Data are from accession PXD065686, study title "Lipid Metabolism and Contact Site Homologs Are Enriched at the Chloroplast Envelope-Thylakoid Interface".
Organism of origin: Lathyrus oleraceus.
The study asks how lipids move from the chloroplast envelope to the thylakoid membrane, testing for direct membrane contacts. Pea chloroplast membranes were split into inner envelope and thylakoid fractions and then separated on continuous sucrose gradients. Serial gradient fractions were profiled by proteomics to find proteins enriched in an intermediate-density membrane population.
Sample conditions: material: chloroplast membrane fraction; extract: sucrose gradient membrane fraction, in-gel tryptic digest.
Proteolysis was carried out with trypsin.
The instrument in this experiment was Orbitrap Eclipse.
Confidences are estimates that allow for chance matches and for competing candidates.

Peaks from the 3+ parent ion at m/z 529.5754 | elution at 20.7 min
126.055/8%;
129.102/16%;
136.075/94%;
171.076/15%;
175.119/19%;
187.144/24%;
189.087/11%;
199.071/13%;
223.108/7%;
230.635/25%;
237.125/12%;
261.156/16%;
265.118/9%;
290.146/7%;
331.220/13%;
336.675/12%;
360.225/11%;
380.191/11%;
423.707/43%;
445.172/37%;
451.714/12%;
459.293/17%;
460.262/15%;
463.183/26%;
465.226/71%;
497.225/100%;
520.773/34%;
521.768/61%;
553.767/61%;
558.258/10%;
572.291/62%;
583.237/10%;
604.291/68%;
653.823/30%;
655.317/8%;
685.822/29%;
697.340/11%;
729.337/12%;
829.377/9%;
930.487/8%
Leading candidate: ESYTIM[Oxidation]SSPDERR
Certainty: near certain
Monoisotopic mass: 1585.7042 Da
Precursor error: +0.1 ppm
Bond coverage: 11 of 12
Observed mass: 1585.704 Da
Labelled peaks: 136.075 is immonium Y; 175.119 is y1; 189.087 is a2; 199.071 is b2-H2O; 230.635 is y3++; 237.125 is internal-YT-CO; 265.118 is internal-YT; 331.220 is y2; 336.675 is y5++; 380.191 is y6++; 423.707 is y7++; 460.262 is y3; 463.183 is b4-H2O; 465.226 is y8-CH4SO++; 497.225 is y8++; 521.768 is y9-CH4SO++; 553.767 is y9++; 558.258 is y4-NH3; 572.291 is y10-CH4SO++; 604.291 is y10++; 653.823 is y11-CH4SO++; 655.317 is y5-NH3; 685.822 is y11++; 697.340 is y12-CH4SO++; 729.337 is y12++; 829.377 is y7-NH3